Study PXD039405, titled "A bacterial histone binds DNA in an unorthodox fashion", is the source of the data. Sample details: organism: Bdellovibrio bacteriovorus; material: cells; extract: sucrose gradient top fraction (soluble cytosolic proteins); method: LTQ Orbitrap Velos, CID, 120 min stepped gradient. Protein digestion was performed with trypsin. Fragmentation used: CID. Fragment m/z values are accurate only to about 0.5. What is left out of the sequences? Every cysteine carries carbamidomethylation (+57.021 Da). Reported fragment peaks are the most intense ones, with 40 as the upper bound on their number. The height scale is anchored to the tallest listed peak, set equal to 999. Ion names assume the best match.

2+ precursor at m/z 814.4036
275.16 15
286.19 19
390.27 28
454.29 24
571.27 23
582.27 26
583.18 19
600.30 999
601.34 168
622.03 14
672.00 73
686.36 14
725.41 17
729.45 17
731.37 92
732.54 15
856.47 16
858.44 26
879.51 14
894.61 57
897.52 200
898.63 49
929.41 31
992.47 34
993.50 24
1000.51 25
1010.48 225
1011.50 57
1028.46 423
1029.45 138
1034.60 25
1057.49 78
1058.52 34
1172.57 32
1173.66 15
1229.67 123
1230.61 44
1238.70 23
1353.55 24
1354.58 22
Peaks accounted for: 275.16 y2 +QK, 390.27 y3 +D, 600.30 y5 +PI, 897.52 y8 +PTV, 1057.49 y9 +C, 1172.57 y10 +D, 1229.67 y11 +G, 672.00 y12++ +I, 286.19 b3 +VAD, 571.27 b6 +IGD, 731.37 b7 +C, 929.41 b9 +PT, 1028.46 b10 +V, 1238.70 b12 +PI, 1353.55 b13 +D, 582.27 y5-H2O, 879.51 y8-H2O, 1010.48 b10-H2O, 1000.51 a10, 601.34 y5 13C, 732.54 b7 13C, 898.63 y8 13C, 1029.45 b10 13C, 1058.52 y9 13C, 1173.66 y10 13C, 1230.61 y11 13C, 1354.58 b13 13C
Best match: VADIGDCPTVPIDQK
ID confidence: very strong, 99%
Modifications: only the fixed ones; Mass error: +0.2 ppm; Explained intensity: 90%; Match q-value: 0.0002; Source protein: Agmatinase (B9G79_02290, A0A1Z3N4S1); Position in protein: 82-96; Stretches of unproven order: V1-D3, P8-T9, P11-I12, Q14-K15